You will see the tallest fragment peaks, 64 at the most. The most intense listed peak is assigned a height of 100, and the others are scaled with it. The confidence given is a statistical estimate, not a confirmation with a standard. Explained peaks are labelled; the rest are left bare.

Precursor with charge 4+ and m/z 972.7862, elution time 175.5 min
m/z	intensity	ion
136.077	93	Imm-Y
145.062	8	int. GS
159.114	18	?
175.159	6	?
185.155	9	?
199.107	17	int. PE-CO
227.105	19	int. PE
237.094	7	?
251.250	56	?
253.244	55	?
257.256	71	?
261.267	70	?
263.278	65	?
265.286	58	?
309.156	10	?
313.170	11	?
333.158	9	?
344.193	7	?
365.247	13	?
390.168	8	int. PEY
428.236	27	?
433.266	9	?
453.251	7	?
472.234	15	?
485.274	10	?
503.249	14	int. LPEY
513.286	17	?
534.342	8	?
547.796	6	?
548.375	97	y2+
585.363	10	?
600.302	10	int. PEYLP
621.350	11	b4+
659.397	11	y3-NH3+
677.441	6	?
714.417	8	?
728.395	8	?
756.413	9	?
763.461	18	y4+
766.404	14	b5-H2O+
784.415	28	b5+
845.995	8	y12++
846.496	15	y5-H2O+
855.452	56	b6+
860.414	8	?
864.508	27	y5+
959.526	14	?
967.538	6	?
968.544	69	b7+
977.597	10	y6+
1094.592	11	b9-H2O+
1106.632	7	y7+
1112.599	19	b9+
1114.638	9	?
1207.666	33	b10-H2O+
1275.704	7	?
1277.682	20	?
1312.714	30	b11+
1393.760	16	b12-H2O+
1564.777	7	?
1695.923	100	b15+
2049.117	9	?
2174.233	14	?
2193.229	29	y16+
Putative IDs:
* [TMTpro]-SAASYALGSISVGNLPEYLPFVLQEITSQPK[TMTpro] (very likely, 90%)
PTMs: a TMTpro tag on the N-terminus and a TMTpro tag on K31; Molecular formula: C166[13C]14H285N37[15N]4O53; Calculated mass: 3887.1218 Da; Matched intensity: 53%; Bonds covered: 13 of 30; Neutral mass: 3887.116 Da; Residues whose order the peaks leave open: S1-S4, G8-S9, I10-S11, V12-L15, P16-L19, P20-Q24, S28-Q29, P30-K31

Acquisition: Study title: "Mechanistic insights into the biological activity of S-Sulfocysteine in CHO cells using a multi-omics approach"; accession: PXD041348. The sample derives from Cricetulus griseus. Sample conditions: run type: fraction series; strain: CHO-K1 GS; material: cells; extract: tryptic peptides, high pH reversed-phase fraction; fraction: fraction 1. The digesting enzyme was trypsin. Tandem mass spectra were obtained on timsTOF Pro.